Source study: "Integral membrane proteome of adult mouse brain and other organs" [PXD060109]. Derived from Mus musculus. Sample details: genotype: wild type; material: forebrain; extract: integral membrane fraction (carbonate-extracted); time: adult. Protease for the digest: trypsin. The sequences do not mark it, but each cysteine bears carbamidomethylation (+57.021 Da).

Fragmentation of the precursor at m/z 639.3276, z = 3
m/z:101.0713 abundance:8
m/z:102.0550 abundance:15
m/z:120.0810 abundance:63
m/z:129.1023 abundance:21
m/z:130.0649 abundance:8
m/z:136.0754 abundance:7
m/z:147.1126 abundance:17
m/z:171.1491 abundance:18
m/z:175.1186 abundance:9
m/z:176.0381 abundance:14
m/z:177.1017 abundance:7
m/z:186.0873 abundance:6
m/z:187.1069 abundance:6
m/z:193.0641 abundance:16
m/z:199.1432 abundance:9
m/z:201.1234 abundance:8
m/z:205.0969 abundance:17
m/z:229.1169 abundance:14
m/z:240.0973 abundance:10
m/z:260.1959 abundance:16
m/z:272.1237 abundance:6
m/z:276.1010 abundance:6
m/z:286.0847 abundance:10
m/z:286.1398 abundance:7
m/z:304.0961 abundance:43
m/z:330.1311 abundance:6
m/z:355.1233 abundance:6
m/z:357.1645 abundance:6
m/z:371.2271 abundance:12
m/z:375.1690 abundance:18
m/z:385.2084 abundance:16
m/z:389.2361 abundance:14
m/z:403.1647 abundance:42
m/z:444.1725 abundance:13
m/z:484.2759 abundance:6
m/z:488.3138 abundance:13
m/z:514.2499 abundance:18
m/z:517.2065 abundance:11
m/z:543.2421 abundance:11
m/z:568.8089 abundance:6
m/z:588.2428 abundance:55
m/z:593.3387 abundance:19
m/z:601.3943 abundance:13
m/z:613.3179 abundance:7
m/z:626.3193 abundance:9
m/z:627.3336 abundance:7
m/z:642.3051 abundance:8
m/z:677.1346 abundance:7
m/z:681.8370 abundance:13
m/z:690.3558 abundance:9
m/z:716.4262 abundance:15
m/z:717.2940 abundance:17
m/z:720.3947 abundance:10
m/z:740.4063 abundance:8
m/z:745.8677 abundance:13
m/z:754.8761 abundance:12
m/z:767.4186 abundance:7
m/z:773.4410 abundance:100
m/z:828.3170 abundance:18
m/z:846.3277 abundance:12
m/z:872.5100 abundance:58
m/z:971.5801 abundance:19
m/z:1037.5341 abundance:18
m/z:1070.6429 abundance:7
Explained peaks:
m/z 773.4410: y7
m/z 872.5100: y8
m/z 588.2428: b5
m/z 304.0961: b2
m/z 403.1647: b3
m/z 129.1023: y1-H2O
m/z 971.5801: y9
m/z 828.3170: b7-H2O
m/z 375.1690: a3
m/z 171.1491: VV-CO internal
m/z 717.2940: b6
m/z 147.1126: y1
m/z 385.2084: VGDL internal
m/z 260.1959: y2
m/z 102.0550: immonium E
m/z 716.4262: y6
m/z 176.0381: b1
m/z 229.1169: EV internal
m/z 389.2361: y3
m/z 488.3138: y4
m/z 601.3943: y5
m/z 444.1725: NAEE internal
m/z 846.3277: b7
m/z 371.2271: y3-H2O
m/z 517.2065: b4
m/z 240.0973: b2-CH4SO
m/z 286.0847: b2-H2O
m/z 199.1432: VV internal
m/z 201.1234: EV-CO internal
m/z 101.0713: immonium Q
m/z 286.1398: GDL internal
m/z 1070.6429: y10
m/z 186.0873: NA internal
m/z 276.1010: a2
m/z 272.1237: VGD internal
m/z 330.1311: AEE internal
Putative peptide: (+27.99)-M(+15.99)QVNAEEVVVGDLVEIK 90%
Precursor error: +0.1 ppm; Intensity explained: 67%; Bonds covered: 16 of 16; Protein match: Sodium/potassium-transporting ATPase subunit alpha-3 (Atp1a3, Q6PIC6); Position in protein: 168-184; Protein's organism: Mus musculus; Observed mass: 1914.961 Da; Order taken from the database: none